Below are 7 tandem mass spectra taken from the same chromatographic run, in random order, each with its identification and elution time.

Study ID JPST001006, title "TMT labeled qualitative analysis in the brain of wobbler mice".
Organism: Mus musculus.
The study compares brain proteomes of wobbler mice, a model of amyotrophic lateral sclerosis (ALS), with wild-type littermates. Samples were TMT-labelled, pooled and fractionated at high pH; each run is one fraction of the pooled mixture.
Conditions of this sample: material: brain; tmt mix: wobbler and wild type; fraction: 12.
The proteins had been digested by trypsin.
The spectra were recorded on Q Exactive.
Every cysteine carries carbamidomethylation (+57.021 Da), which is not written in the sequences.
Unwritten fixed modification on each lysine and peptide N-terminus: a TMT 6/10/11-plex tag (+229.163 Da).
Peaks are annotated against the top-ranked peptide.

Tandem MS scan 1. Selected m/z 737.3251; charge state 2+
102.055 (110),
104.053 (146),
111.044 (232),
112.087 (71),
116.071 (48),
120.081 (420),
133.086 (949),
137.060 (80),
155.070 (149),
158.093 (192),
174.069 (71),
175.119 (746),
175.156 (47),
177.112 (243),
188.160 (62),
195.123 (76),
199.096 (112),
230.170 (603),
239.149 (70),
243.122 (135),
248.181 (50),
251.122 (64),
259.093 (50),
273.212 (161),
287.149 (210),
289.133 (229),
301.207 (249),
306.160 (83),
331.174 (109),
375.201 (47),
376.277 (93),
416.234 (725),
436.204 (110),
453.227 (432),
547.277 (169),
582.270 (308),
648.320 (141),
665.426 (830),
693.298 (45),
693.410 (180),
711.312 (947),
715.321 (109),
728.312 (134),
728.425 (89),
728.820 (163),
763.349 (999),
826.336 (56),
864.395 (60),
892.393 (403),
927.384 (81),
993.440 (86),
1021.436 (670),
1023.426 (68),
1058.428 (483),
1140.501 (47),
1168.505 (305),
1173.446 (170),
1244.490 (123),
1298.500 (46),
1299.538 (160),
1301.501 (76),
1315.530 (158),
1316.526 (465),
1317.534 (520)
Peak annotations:
175.119: y1
306.160: y2
453.227: y3
582.270: y4
711.312: y5
826.336: y6
927.384: y7
1058.428: y8
1173.446: y9
301.207: b1
416.234: b2
547.277: b3
648.320: b4
763.349: b5
892.393: b6
1021.436: b7
1168.505: b8
1299.538: b9
158.093: y1-NH3
289.133: y2-NH3
436.204: y3-NH3
693.298: y5-H2O
273.212: a1
864.395: a6
993.440: a7
1140.501: a8
728.820: prec-NH3++
259.093: int EE
102.055: immonium E
104.053: immonium M
112.087: immonium R-NH3
120.081: immonium F
230.170: whole tag
Shortlist:
* ADMTDEEFMR (prob. 0.99)
Retention time: 32.6 min

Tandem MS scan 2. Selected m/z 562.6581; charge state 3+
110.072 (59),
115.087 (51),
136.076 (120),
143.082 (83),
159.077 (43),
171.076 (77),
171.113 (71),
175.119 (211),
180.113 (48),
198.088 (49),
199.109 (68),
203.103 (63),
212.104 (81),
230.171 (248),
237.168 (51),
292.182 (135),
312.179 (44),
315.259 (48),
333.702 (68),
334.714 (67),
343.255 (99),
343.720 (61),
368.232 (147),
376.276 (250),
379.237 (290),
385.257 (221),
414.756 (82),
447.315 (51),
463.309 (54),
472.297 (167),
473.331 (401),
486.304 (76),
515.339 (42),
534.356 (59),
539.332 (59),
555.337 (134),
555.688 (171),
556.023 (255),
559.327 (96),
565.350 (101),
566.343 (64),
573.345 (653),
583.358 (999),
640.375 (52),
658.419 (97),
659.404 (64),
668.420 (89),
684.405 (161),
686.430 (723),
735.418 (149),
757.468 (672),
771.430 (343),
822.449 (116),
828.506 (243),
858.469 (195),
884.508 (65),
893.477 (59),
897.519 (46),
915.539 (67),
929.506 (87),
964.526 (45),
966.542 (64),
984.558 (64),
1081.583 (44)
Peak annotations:
175.119: y1
385.257: y3
486.304: y4
583.358: y5
292.182: y5++
684.405: y6
771.430: y7
858.469: y8
929.506: y9
343.255: b1
472.297: b2
573.345: b3
686.430: b4
757.468: b5
828.506: b6
915.539: b7
368.232: y3-NH3
565.350: y5-H2O
333.702: y6-H2O++
555.337: b3-H2O
668.420: b4-H2O
897.519: b7-H2O
984.558: b8-H2O
315.259: a1
115.087: int AA-CO
143.082: int AA
159.077: int AS
171.113: int TP-CO
199.109: int TP
230.171: whole tag
Shortlist:
* IETIAASSTPTPIR (prob. 0.99)
Retention time: 34.8 min

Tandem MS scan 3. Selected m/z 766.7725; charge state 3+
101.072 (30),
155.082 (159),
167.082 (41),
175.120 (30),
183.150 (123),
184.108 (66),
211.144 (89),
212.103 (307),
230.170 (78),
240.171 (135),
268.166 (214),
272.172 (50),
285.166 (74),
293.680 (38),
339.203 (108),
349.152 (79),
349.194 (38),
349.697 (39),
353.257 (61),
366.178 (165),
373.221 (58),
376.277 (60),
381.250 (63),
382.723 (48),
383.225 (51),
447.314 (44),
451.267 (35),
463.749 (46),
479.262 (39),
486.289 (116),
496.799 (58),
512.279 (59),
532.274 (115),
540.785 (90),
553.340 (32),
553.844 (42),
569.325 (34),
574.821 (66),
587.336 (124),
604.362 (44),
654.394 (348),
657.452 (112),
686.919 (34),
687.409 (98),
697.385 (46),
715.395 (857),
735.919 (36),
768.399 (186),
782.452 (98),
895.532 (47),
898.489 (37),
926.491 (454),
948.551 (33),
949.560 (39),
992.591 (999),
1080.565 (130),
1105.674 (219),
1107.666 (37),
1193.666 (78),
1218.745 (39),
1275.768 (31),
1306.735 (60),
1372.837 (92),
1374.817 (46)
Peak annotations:
175.120: y1
272.172: y2
373.221: y3
654.394: y6
782.452: y7
895.532: y8
992.591: y9
496.799: y9++
1105.674: y10
553.340: y10++
1372.837: y13
686.919: y13++
486.289: b3
587.336: b4
715.395: b5
926.491: b7
1080.565: b9
1306.735: b11
382.723: y7-H2O++
569.325: b4-H2O
697.385: b5-H2O
155.082: int PG
183.150: int LP-CO
184.108: int PN-CO
211.144: int LP
212.103: int PN
268.166: int PGI
339.203: int PIQ
366.178: int PNPG
381.250: int PGIL
479.262: int PNPGI
101.072: immonium Q
230.170: whole tag
553.844: y10++ isotope
Shortlist:
* AGQTQPNPGILPIQPALTPR (prob. 0.99)
Retention time: 41.1 min

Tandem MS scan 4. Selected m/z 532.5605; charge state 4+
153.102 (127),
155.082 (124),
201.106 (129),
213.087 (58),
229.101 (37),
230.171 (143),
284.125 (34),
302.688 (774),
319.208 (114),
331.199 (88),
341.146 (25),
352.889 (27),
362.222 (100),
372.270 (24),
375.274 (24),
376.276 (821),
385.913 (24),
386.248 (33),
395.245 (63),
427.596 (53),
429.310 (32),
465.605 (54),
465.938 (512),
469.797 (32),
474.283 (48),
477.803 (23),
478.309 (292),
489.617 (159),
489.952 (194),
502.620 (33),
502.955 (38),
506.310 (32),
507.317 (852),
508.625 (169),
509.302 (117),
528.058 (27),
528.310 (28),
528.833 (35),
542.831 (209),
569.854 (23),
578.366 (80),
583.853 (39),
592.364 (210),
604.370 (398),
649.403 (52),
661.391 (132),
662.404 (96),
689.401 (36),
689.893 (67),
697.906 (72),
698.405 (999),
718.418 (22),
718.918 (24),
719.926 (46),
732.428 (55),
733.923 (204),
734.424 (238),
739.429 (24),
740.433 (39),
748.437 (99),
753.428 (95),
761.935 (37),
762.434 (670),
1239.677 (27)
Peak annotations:
376.276: y1
507.317: y2
604.370: y3
302.688: y3++
661.391: y4
331.199: y4++
732.428: y5
372.270: b2++
478.309: b4++
319.208: b4+++
542.831: b5++
362.222: b5+++
592.364: b6++
395.245: b6+++
427.596: b7+++
698.405: b8++
465.938: b8+++
733.923: b9++
489.617: b9+++
762.434: b10++
508.625: b10+++
469.797: b4-NH3++
583.853: b6-NH3++
689.401: b8-H2O++
689.893: b8-NH3++
753.428: b10-H2O++
528.058: prec-H2O++++
155.082: int GP
201.106: int PM-CO
213.087: int PD
229.101: int PM
284.125: int PDA
341.146: int PDAG
230.171: whole tag
489.952: b9+++ isotope
528.310: prec-H2O++++ isotope
734.424: b9++ isotope
Shortlist:
* KRPDEVPDAGPMK (prob. 0.99)
Retention time: 24.0 min

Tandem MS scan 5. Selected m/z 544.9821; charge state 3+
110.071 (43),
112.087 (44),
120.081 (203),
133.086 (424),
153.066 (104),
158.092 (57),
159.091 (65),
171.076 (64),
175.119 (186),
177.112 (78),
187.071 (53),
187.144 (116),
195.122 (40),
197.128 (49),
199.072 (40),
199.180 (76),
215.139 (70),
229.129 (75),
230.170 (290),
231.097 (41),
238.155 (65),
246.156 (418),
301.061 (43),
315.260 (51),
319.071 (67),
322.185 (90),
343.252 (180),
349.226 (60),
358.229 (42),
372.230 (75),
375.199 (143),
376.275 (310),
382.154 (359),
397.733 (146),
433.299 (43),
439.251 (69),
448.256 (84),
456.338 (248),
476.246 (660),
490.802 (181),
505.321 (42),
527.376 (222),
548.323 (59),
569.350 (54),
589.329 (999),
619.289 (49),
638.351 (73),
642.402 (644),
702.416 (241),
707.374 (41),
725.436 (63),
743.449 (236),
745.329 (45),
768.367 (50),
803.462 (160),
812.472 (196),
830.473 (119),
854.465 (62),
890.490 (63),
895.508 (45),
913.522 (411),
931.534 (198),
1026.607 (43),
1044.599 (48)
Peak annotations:
175.119: y1
246.156: y2
375.199: y3
476.246: y4
589.329: y5
702.416: y6
803.462: y7
890.490: y8
343.252: b1
456.338: b2
527.376: b3
642.402: b4
743.449: b5
830.473: b6
931.534: b7
1044.599: b8
158.092: y1-NH3
229.129: y2-NH3
725.436: b5-H2O
812.472: b6-H2O
913.522: b7-H2O
1026.607: b8-H2O
315.260: a1
187.071: int AD
187.144: int TI-CO
197.128: int TI-H2O
215.139: int TI
231.097: int TE
112.087: immonium R-NH3
230.170: whole tag
Shortlist:
* LIADTSTIITEAR (prob. 0.99)
Retention time: 44.1 min

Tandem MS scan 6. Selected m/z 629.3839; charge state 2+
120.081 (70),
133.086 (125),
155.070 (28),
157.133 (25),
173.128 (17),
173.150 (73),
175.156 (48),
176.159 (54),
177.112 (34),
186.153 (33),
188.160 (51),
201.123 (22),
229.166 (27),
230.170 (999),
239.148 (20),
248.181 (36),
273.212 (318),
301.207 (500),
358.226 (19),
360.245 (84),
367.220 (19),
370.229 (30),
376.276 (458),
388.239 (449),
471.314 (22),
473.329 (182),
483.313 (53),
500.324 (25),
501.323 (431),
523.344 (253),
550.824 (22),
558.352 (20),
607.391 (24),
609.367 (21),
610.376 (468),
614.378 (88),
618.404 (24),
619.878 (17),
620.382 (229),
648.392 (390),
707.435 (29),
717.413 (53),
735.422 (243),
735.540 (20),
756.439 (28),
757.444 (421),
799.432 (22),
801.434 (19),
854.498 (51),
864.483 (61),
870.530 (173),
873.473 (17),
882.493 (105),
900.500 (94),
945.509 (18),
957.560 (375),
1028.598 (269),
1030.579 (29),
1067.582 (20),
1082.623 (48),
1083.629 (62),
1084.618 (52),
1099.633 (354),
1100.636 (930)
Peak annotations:
376.276: y1
523.344: y2
610.376: y3
757.444: y4
870.530: y5
957.560: y6
301.207: b1
388.239: b2
501.323: b3
648.392: b4
735.422: b5
882.493: b6
370.229: b2-H2O
483.313: b3-H2O
717.413: b5-H2O
864.483: b6-H2O
273.212: a1
360.245: a2
473.329: a3
854.498: a6
620.382: prec-H2O++
173.128: int SL-CO
201.123: int SL
120.081: immonium F
230.170: whole tag
Shortlist:
* ASLFSFK (prob. 0.99)
Retention time: 44.5 min

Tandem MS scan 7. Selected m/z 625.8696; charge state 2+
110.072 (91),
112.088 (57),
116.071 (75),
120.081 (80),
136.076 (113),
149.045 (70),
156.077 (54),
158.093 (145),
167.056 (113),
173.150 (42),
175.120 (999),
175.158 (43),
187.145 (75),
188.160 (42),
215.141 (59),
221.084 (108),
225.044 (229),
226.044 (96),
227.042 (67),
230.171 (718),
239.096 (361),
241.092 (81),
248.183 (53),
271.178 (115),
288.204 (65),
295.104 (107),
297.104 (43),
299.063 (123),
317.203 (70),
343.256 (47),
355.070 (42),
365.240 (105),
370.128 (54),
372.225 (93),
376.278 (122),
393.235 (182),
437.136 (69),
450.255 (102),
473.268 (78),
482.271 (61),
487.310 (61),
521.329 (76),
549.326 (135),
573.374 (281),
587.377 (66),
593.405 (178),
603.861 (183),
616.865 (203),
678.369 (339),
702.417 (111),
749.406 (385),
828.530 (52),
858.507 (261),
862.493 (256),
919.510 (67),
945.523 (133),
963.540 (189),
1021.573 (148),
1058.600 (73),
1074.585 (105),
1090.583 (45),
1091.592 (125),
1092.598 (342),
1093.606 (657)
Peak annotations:
175.120: y1
288.204: y2
573.374: y5
702.417: y6
858.507: y8
393.235: b1
450.255: b2
549.326: b3
678.369: b4
749.406: b5
862.493: b6
963.540: b7
158.093: y1-NH3
271.178: y2-NH3
372.225: y3-NH3
945.523: b7-H2O
365.240: a1
521.329: a3
616.865: prec-H2O++
187.145: int LT-CO
215.141: int LT
112.088: immonium R-NH3
136.076: immonium Y
230.171: whole tag
Shortlist:
* YGVEALTLR (prob. 0.99)
Retention time: 37.3 min